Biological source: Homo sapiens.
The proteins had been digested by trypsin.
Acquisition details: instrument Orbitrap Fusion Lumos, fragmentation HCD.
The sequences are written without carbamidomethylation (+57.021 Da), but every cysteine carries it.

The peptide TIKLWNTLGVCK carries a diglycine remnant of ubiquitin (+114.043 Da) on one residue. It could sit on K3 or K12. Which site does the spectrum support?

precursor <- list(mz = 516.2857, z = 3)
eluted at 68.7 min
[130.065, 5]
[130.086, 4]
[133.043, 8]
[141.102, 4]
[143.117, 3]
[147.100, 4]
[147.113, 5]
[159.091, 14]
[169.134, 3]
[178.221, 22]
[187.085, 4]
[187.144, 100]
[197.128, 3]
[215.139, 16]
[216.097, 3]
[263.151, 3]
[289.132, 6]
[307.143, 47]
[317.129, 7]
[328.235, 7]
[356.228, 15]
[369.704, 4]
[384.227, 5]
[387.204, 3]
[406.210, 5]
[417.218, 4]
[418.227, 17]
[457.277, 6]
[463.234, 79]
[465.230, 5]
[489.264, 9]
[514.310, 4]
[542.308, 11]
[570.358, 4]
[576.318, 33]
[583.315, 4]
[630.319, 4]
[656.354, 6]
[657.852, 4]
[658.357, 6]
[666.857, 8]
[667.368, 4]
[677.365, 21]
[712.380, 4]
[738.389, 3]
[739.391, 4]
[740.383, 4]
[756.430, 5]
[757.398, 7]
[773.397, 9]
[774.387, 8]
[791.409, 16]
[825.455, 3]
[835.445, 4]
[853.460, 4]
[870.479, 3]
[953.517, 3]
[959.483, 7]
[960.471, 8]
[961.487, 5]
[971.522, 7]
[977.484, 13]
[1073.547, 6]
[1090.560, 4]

y2 at 307.143, y4 at 463.234 and y5 at 576.318 will fit K3 but will not fit K12. Site: K3. Peptide: TIK[GG]LWNTLGVCK.

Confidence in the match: 0.99
Ions assigned: 187.144 -> a2, 463.234 -> y4, 307.143 -> y2, 576.318 -> y5, 677.365 -> y6, 215.139 -> b2, 791.409 -> y7, 356.228 -> internal-IK[GG], 159.091 -> imm W, 977.484 -> y8, 542.308 -> internal-K[GG]LW, 773.397 -> y7-H2O, 133.043 -> imm C(cam), 666.857 -> y10²⁺, 960.471 -> y8-NH3, 774.387 -> y7-NH3, 959.483 -> y8-H2O, 971.522 -> b7, 328.235 -> internal-IK[GG]-CO, 317.129 -> internal-GVC, 457.277 -> b3, 1073.547 -> y9-NH3, 656.354 -> internal-K[GG]LWN, 289.132 -> y2-H2O, 658.357 -> y10-H2O²⁺ isotope, 756.430 -> b5, 147.113 -> y1, 406.210 -> y3, 570.358 -> b4, 1090.560 -> y9, 657.852 -> y10-H2O²⁺, 130.086 -> y1-NH3, 853.460 -> b6-NH3, 870.479 -> b6, 197.128 -> b2-H2O, 216.097 -> internal-NT, 953.517 -> b7-H2O, 387.204 -> y7-H2O²⁺